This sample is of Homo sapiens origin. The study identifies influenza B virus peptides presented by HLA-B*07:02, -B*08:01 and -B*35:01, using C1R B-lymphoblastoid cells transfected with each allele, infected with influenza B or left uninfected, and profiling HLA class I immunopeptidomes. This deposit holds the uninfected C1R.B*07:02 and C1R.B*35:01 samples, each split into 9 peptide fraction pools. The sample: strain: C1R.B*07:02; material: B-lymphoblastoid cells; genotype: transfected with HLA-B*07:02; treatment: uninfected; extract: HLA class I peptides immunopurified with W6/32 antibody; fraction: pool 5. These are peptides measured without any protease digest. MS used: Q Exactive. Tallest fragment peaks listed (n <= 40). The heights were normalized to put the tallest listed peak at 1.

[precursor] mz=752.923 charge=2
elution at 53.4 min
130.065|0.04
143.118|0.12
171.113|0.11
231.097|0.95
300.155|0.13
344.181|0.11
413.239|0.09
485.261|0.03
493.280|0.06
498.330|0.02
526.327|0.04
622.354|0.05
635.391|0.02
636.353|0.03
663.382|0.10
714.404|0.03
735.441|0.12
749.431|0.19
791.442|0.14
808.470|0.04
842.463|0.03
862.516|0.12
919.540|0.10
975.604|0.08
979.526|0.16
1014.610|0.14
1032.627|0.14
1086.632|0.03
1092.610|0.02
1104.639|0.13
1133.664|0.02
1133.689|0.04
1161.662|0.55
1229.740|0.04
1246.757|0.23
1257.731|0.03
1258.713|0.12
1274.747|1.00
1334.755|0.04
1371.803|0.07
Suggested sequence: GIELLHQKLELPD [99%]
Modified residues: none; Matched intensity: 80%; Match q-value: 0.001; Source protein: Claudin domain-containing protein 1 (CLDND1, Q9NY35); Protein positions: 194-206; Residues the ladder does not order: G1-I2
Peak annotations: [(143.118, "a2"), (171.113, "b2"), (231.097, "y2"), (300.155, "b3"), (344.181, "y3"), (413.239, "b4"), (493.280, "internal ELLH"), (498.330, "a5"), (526.327, "b5"), (635.391, "a6"), (663.382, "b6"), (714.404, "y6"), (791.442, "b7"), (842.463, "y7"), (919.540, "b8"), (979.526, "y8"), (1014.610, "b9-H2O"), (1032.627, "b9"), (1092.610, "y9"), (1133.664, "a10"), (1161.662, "b10"), (1246.757, "a11"), (1257.731, "b11-NH3"), (1274.747, "b11"), (1371.803, "b12")]